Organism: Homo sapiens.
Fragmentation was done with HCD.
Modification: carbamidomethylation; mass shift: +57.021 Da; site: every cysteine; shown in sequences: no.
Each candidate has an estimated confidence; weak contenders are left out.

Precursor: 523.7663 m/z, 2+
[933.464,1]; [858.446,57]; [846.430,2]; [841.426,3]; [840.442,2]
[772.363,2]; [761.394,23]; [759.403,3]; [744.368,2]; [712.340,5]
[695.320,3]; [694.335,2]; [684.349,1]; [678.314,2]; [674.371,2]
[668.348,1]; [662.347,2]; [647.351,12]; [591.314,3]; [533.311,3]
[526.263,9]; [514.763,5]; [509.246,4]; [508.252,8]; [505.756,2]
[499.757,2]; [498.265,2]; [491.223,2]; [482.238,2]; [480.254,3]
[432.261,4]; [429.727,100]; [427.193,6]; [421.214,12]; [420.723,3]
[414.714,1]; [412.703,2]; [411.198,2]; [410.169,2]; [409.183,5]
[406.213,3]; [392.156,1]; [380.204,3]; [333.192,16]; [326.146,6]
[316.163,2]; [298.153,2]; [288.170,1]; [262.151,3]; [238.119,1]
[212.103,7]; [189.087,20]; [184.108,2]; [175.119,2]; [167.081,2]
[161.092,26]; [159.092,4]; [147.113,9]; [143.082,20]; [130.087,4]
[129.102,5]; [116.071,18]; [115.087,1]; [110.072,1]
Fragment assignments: 147.113 (y1 +K), 333.192 (y2 +W), 432.261 (y3 +V), 533.311 (y4 +T), 647.351 (y5 +N), 761.394 (y6 +N), 858.446 (y7 +P), 429.727 (y7++), 480.254 (y8++ +T), 189.087 (b2 +ST), 129.102 (y1-H2O), 130.087 (y1-NH3), 316.163 (y2-NH3), 744.368 (y6-NH3), 840.442 (y7-H2O), 841.426 (y7-NH3), 420.723 (y7-H2O++), 421.214 (y7-NH3++), 161.092 (a2), 514.763 (p-H2O++), 184.108 (internal-PN-CO), 212.103 (internal-PN), 326.146 (internal-PNN), 427.193 (internal-TPNN), 526.263 (internal-PNNTV), 712.340 (internal-PNNTVW), 159.092 (imm(W))
Suggested sequence: STPNNTVWK (confident, 99%)
PTMs: none; Chemical formula: C46H71N13O15; Error: -1.2 ppm; Share of listed intensity explained: 75%; Bond coverage: 8 of 8